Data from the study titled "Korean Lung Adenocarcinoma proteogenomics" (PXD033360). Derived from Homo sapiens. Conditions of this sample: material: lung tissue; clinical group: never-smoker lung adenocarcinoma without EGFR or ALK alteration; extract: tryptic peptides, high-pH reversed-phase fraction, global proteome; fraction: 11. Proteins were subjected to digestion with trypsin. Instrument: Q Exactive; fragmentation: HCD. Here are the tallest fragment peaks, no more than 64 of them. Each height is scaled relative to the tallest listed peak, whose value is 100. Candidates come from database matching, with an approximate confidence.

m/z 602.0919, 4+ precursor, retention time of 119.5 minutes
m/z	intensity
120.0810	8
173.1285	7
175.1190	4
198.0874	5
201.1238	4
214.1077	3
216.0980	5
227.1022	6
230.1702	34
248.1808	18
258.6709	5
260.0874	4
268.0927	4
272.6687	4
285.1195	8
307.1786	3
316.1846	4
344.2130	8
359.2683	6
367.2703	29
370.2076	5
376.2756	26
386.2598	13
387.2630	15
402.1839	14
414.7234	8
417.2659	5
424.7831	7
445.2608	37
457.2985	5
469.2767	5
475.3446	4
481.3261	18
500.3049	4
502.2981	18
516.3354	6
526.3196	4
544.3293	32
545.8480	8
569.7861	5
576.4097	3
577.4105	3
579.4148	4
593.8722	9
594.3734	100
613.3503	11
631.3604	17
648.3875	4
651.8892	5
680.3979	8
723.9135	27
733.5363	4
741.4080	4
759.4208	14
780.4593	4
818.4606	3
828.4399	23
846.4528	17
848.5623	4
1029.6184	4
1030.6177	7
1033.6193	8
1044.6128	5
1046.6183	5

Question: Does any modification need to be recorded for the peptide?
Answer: Yes, report a TMT 6/10/11-plex tag on the N-terminus, a TMT 6/10/11-plex tag on K15 and a TMT 6/10/11-plex tag on K16.

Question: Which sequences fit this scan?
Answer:
#1 (tmt)-NTVSQSISGDPEIDK(tmt)K(tmt), 0.99

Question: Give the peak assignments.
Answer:
- y(1), 376.2756
- y(2), 733.5363
- y(2)++, 367.2703
- y(3), 848.5623
- y(3)++, 424.7831
- y(4)++, 481.3261
- y(5)++, 545.8480
- y(6)++, 594.3734
- y(7)++, 651.8892
- y(8)++, 680.3979
- y(9)++, 723.9135
- y(10)++, 780.4593
- b(1), 344.2130
- b(2), 445.2608
- b(3), 544.3293
- b(4), 631.3604
- b(5), 759.4208
- b(6), 846.4528
- b(3)-H2O, 526.3196
- b(4)-H2O, 613.3503
- b(5)-H2O, 741.4080
- b(6)-H2O, 828.4399
- a(2), 417.2659
- a(3), 516.3354
- a(6), 818.4606
- internal TV-CO, 173.1285
- internal SQ-H2O, 198.0874
- internal TV, 201.1238
- internal SQ, 216.0980
- internal PE, 227.1022
- internal SGD, 260.0874
- tag ion, 230.1702

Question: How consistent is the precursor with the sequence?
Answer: The calculated m/z is 602.0927, so the error is -1.4 ppm.

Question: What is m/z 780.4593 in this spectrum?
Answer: For m/z 780.4593, the assignment is y(10)++: the last 10 residues (ISGDPEIDKK), charge 2+.